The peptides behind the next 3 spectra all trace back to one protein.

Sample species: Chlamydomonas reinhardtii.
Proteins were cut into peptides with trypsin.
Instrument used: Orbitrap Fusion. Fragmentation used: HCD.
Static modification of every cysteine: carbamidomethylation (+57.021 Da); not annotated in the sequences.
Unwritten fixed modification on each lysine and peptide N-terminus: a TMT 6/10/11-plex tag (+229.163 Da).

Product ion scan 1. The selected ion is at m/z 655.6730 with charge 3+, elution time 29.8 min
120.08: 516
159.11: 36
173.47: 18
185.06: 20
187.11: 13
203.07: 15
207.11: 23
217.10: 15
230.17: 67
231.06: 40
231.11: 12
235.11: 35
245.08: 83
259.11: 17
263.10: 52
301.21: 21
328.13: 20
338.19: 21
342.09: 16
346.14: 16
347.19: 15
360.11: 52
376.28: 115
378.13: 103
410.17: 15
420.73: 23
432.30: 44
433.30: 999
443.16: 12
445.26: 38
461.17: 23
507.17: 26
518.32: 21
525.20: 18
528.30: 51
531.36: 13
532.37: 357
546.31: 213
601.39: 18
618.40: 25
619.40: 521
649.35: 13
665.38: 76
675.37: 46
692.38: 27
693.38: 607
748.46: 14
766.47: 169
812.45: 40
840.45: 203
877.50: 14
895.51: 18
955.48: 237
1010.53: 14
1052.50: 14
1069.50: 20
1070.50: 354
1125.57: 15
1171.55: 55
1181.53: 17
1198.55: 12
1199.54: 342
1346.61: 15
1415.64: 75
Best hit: AGSTFFDDEFSVGK, secure
Marked peaks:
120.08: 516 [F immonium]
159.11: 36 [int. SV-CO]
173.47: 18 [?]
185.06: 20 [?]
187.11: 13 [int. SV]
203.07: 15 [int. DD-CO]
207.11: 23 [int. FS-CO]
217.10: 15 [int. FS-H2O]
230.17: 67 [intact tag]
231.06: 40 [int. DD]
231.11: 12 [?]
235.11: 35 [int. FS]
245.08: 83 [int. DE]
259.11: 17 [?]
263.10: 52 [int. FD]
301.21: 21 [b1+]
328.13: 20 [?]
338.19: 21 [?]
342.09: 16 [int. DDE-H2O]
346.14: 16 [?]
347.19: 15 [?]
360.11: 52 [int. DDE]
376.28: 115 [y1+]
378.13: 103 [int. FDD]
410.17: 15 [int. FFD]
420.73: 23 [?]
432.30: 44 [?]
433.30: 999 [y2+]
443.16: 12 [?]
445.26: 38 [b3+]
461.17: 23 [?]
507.17: 26 [int. FDDE]
518.32: 21 [a4+]
525.20: 18 [int. FFDD]
528.30: 51 [b4-H2O+]
531.36: 13 [?]
532.37: 357 [y3+]
546.31: 213 [b4+]
601.39: 18 [y4-H2O+]
618.40: 25 [?]
619.40: 521 [y4+]
649.35: 13 [?]
665.38: 76 [a5+]
675.37: 46 [b5-H2O+]
692.38: 27 [?]
693.38: 607 [b5+]
748.46: 14 [y5-H2O+]
766.47: 169 [y5+]
812.45: 40 [a6+]
840.45: 203 [b6+]
877.50: 14 [y6-H2O+]
895.51: 18 [y6+]
955.48: 237 [b7+]
1010.53: 14 [?]
1052.50: 14 [b8-H2O+]
1069.50: 20 [?]
1070.50: 354 [b8+]
1125.57: 15 [y8+]
1171.55: 55 [a9+]
1181.53: 17 [b9-H2O+]
1198.55: 12 [?]
1199.54: 342 [b9+]
1346.61: 15 [b10+]
1415.64: 75 [b11-H2O+]

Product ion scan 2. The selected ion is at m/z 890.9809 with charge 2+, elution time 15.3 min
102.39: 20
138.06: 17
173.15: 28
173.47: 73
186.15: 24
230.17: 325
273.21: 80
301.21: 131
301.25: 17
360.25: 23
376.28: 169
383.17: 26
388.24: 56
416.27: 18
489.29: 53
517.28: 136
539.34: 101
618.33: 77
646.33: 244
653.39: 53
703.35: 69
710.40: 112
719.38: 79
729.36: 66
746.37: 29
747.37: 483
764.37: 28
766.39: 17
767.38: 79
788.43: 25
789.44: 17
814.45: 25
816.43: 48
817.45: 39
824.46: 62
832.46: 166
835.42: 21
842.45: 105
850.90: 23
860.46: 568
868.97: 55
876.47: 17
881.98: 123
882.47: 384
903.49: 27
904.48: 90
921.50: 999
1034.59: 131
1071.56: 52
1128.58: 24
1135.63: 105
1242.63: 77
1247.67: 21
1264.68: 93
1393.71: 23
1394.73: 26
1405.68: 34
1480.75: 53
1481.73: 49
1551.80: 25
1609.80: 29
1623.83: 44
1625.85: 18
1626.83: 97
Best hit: ASEETLPNGNYK, secure
Marked peaks:
102.39: 20 [?]
138.06: 17 [?]
173.15: 28 [?]
173.47: 73 [?]
186.15: 24 [?]
230.17: 325 [intact tag]
273.21: 80 [a1+]
301.21: 131 [b1+]
301.25: 17 [?]
360.25: 23 [a2+]
376.28: 169 [y1+]
383.17: 26 [int. PNGN]
388.24: 56 [b2+]
416.27: 18 [?]
489.29: 53 [a3+]
517.28: 136 [b3+]
539.34: 101 [y2+]
618.33: 77 [a4+]
646.33: 244 [b4+]
653.39: 53 [y3+]
703.35: 69 [?]
710.40: 112 [y4+]
719.38: 79 [a5+]
729.36: 66 [b5-H2O+]
746.37: 29 [?]
747.37: 483 [b5+]
764.37: 28 [?]
766.39: 17 [?]
767.38: 79 [?]
788.43: 25 [?]
789.44: 17 [?]
814.45: 25 [?]
816.43: 48 [?]
817.45: 39 [?]
824.46: 62 [y5+]
832.46: 166 [a6+]
835.42: 21 [?]
842.45: 105 [b6-H2O+]
850.90: 23 [?]
860.46: 568 [b6+]
868.97: 55 [?]
876.47: 17 [?]
881.98: 123 [precursor-H2O++]
882.47: 384 [precursor-NH3++]
903.49: 27 [?]
904.48: 90 [y6-NH3+]
921.50: 999 [y6+]
1034.59: 131 [y7+]
1071.56: 52 [b8+]
1128.58: 24 [b9+]
1135.63: 105 [y8+]
1242.63: 77 [b10+]
1247.67: 21 [?]
1264.68: 93 [y9+]
1393.71: 23 [y10+]
1394.73: 26 [y10+ 13C]
1405.68: 34 [b11+]
1480.75: 53 [y11+]
1481.73: 49 [?]
1551.80: 25 [?]
1609.80: 29 [?]
1623.83: 44 [?]
1625.85: 18 [?]
1626.83: 97 [?]

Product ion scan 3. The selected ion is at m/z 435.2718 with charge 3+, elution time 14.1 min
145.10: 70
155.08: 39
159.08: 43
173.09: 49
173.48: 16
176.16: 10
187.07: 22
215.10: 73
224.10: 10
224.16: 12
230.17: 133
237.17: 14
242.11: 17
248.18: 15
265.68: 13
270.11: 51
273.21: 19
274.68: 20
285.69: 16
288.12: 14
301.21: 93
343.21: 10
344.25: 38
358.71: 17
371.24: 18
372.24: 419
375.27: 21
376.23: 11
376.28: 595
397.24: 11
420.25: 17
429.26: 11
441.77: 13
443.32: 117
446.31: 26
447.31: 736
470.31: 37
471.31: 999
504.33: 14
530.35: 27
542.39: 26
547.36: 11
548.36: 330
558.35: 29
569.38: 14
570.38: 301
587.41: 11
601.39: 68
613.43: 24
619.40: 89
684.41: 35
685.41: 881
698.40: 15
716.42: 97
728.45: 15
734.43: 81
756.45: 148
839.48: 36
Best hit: AAVVDATAK, secure
Marked peaks:
145.10: 70 [int. AT-CO]
155.08: 39 [int. AT-H2O]
159.08: 43 [int. DA-CO]
173.09: 49 [int. AT]
173.48: 16 [?]
176.16: 10 [?]
187.07: 22 [int. DA]
215.10: 73 [int. VD]
224.10: 10 [?]
224.16: 12 [y2++]
230.17: 133 [intact tag]
237.17: 14 [?]
242.11: 17 [?]
248.18: 15 [?]
265.68: 13 [y3-H2O++]
270.11: 51 [int. DAT-H2O]
273.21: 19 [a1+]
274.68: 20 [y3++]
285.69: 16 [?]
288.12: 14 [int. DAT]
301.21: 93 [b1+]
343.21: 10 [?]
344.25: 38 [a2+]
358.71: 17 [y5-H2O++]
371.24: 18 [?]
372.24: 419 [b2+]
375.27: 21 [?]
376.23: 11 [?]
376.28: 595 [y1+]
397.24: 11 [?]
420.25: 17 [?]
429.26: 11 [?]
441.77: 13 [?]
443.32: 117 [a3+]
446.31: 26 [?]
447.31: 736 [y2+]
470.31: 37 [?]
471.31: 999 [b3+]
504.33: 14 [?]
530.35: 27 [y3-H2O+]
542.39: 26 [a4+]
547.36: 11 [?]
548.36: 330 [y3+]
558.35: 29 [?]
569.38: 14 [?]
570.38: 301 [b4+]
587.41: 11 [?]
601.39: 68 [y4-H2O+]
613.43: 24 [?]
619.40: 89 [y4+]
684.41: 35 [?]
685.41: 881 [b5+]
698.40: 15 [?]
716.42: 97 [y5-H2O+]
728.45: 15 [?]
734.43: 81 [y5+]
756.45: 148 [b6+]
839.48: 36 [b7-H2O+]

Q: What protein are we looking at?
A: Pherophorin domain-containing protein (CHLRE_07g330750v5, A0A2K3DJV6).

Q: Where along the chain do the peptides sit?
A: ASEETLPNGNYK (70-81), AGSTFFDDEFSVGK (131-144), AAVVDATAK (512-520).

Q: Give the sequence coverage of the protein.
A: The sequence coverage is 35 of 950 residues, equal to 4%.